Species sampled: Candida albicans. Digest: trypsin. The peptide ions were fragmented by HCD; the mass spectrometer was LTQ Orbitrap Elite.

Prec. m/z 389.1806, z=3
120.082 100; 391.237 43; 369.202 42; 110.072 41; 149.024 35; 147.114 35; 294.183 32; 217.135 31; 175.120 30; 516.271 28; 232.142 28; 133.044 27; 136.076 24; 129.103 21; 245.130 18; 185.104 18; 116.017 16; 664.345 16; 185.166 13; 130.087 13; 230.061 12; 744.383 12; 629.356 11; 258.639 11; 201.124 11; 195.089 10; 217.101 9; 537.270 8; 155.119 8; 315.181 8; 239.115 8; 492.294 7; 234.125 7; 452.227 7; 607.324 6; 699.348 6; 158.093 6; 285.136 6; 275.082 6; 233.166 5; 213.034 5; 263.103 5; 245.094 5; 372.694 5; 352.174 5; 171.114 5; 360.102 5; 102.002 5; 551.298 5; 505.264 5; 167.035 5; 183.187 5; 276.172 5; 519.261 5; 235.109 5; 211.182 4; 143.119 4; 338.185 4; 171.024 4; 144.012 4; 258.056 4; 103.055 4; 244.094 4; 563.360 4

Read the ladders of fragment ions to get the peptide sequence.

The 3+ precursor at m/z 389.1806 corresponds to a neutral mass of 1164.520 Da.

From a start of water plus a proton (19.018), the y ions read from the C-terminal end:
y1 175.120: +156.102 = R
y2 232.142: +57.022 = G
y3 369.202: +137.060 = H
y4 516.271: +147.069 = F
y5 629.356: +113.085 = L/I
y6 744.383: +115.027 = D
Going from the last y ion to the whole peptide (MH+): 421.14 = an unresolved gap

These singly charged ions give only part of the sequence: [421.14 Da]DLFHGR. Mass does not tell L from I, so L stands for either.

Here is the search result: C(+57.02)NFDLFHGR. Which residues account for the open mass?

- C(+57.02)NF: calculated 421.142, observed 421.14
The whole peptide comes to 1164.513 Da, against 1164.520 measured.

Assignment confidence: 99%
Peak labels:
- y1, 175.120
- y2, 232.142
- y3, 369.202
- y3++, 185.104
- y4, 516.271
- y4++, 258.639
- y5, 629.356
- y5++, 315.181
- y6, 744.383
- y6++, 372.694
- b2, 275.082
- y1-NH3, 158.093
- y3-NH3, 352.174
- b2-NH3, 258.056
- a1, 133.044
- internal HG, 195.089
- internal FD-CO, 235.109
- internal FD, 263.103
- internal FH, 285.136
- Imm-H, 110.072
- Imm-F, 120.082